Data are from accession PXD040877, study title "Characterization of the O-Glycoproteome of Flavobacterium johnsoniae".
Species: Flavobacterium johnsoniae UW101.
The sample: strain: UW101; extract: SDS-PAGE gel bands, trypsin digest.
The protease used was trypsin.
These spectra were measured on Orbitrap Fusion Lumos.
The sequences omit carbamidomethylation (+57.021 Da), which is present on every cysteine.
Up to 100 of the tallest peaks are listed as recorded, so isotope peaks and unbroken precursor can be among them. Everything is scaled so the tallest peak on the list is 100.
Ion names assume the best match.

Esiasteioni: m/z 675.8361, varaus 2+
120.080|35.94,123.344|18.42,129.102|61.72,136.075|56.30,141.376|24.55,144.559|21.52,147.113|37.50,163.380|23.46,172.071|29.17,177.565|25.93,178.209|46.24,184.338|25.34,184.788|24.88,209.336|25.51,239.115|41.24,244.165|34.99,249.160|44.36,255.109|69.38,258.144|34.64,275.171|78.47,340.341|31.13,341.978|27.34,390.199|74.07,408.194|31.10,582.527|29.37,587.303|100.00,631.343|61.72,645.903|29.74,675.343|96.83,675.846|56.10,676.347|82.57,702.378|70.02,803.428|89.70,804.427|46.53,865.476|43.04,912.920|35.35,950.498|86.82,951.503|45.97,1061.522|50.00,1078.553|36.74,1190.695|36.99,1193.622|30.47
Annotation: F immonium (120.080), y1-H2O (129.102), y1 (147.113), b2 (172.071), b3-H2O (255.109), y2-NH3 (258.144), y2 (275.171), y3 (390.199), y6 (631.343), y7 (702.378), y8 (803.428), y8 isotope (804.427), y9 (950.498), y9 isotope (951.503), y10-NH3 (1061.522), y10 (1078.553)
Match: NGTQFTAAGIDQK (confident, 99%)
Elemental formula: C57H91N17O21
Theoretical neutral mass: 1349.6575 Da
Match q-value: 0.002
Neutral mass: 1349.658 Da
Stretches of unproven order: N1-G2, A8-I10